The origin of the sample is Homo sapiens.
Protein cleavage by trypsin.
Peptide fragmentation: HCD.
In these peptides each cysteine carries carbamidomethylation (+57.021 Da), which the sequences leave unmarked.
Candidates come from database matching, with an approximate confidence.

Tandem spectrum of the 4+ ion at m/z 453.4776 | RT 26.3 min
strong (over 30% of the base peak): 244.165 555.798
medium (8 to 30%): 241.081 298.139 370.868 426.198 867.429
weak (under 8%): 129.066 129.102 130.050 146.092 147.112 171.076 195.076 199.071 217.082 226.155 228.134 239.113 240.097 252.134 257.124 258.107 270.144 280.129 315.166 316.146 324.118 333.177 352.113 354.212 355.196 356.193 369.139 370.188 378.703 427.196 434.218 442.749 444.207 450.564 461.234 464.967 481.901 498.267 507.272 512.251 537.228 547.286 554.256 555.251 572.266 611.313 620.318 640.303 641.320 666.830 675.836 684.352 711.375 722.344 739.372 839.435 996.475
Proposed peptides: {"ESVQQEPEREQVQPK": "99%"}
Modified residues: none
Theoretical neutral mass: 1809.8857 Da
Error: -2.4 ppm
Organism: Homo sapiens
Order not fixed by the main ion series: E1-S2, R9-Q13
Annotation: 147.112 -> y(1), 244.165 -> y(2), 442.749 -> y(7)²⁺, 507.272 -> y(8)²⁺, 555.798 -> y(9)²⁺, 370.868 -> y(9)³⁺, 620.318 -> y(10)²⁺, 684.352 -> y(11)²⁺, 217.082 -> b(2), 316.146 -> b(3), 444.207 -> b(4), 572.266 -> b(5), 129.102 -> y(1)-H2O, 226.155 -> y(2)-H2O, 354.212 -> y(3)-H2O, 355.196 -> y(3)-NH3, 498.267 -> y(8)-H2O²⁺, 547.286 -> y(9)-NH3²⁺, 611.313 -> y(10)-H2O²⁺, 675.836 -> y(11)-NH3²⁺, 739.372 -> y(12)-H2O²⁺, 199.071 -> b(2)-H2O, 298.139 -> b(3)-H2O, 426.198 -> b(4)-H2O, 554.256 -> b(5)-H2O, 228.134 -> internal VQ, 240.097 -> internal QE-H2O, 257.124 -> internal QQ, 258.107 -> internal QE, 315.166 -> internal SVQ, 356.193 -> internal VQQ, 640.303 -> internal PEREQ